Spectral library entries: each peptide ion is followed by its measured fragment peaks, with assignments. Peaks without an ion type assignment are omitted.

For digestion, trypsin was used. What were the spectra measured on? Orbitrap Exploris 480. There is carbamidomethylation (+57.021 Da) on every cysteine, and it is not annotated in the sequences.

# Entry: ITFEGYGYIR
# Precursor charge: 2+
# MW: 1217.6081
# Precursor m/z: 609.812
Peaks
120.081 745 "imm F"
175.120 199 "y1"
187.144 589 "a2"
215.138 389 "b2"
221.128 378 "internal-TF-CO"
249.124 417 "internal-TF"
671.350 261 "y5"
728.374 825 "y6"
857.414 584 "y7"
1004.476 999 "y8"
1105.534 448 "y9"
Estimated probability: 99%